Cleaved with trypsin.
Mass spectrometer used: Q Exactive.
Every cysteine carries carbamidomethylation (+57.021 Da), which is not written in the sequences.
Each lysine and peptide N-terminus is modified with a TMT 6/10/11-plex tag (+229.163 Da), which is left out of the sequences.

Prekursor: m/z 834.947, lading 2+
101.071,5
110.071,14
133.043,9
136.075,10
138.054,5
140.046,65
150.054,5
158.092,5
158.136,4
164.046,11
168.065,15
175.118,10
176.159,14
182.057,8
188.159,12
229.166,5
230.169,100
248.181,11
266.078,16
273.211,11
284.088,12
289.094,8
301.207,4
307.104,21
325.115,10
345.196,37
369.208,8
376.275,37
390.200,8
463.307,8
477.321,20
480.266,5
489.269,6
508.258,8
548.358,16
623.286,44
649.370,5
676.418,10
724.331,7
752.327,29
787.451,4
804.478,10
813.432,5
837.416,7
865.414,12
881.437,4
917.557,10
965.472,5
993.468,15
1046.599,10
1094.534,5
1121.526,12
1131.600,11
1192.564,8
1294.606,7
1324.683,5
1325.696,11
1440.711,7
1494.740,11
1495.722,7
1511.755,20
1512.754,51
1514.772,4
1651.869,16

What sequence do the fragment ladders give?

The precursor is at m/z 834.947, its charge is 2+, and its neutral mass is 1667.879 Da.

y series, C-terminal residue first, counted from water plus a proton (19.018):
y1 376.275: +357.257 = K(+229.16)
y2 477.321: +101.046 = T
y3 548.358: +71.037 = A
y4 676.418: +128.060 = Q
y5 804.478: +128.060 = Q
y6 917.557: +113.079 = L/I
y7 1046.599: +129.042 = E
y9 1324.683: +278.084 = maybe D + Y, or M + M(+15.99); order not shown
From the final y ion to the whole peptide (MH+): 344.20 = D with the terminal +229.16

b series, reading in from the N-terminus, initial value a proton (1.007):
b1 345.196: +344.189 = D with the terminal +229.16
b2 508.258: +163.062 = Y
b3 623.286: +115.028 = D
b4 752.327: +129.041 = E
b5 865.414: +113.087 = L/I
b6 993.468: +128.054 = Q
b7 1121.526: +128.058 = Q
b8 1192.564: +71.038 = A
(MH+ - H2O) less the final b ion: 458.31 = maybe K(+229.16) + T; order not shown

Sequence matched: DYDELQQATK (theoretical mass 1667.877 Da). These steps cannot tell L from I.

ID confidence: 99%
Fragment assignments: 101.071: immonium Q, 136.075: immonium Y, 230.169: whole tag, 345.196: b1, 376.275: y1, 477.321: y2, 480.266: a2, 508.258: b2, 548.358: y3, 623.286: b3, 676.418: y4, 724.331: a4, 752.327: b4, 787.451: y5-NH3, 804.478: y5, 837.416: a5, 865.414: b5, 917.557: y6, 965.472: a6, 993.468: b6, 1046.599: y7, 1121.526: b7, 1192.564: b8, 1324.683: y9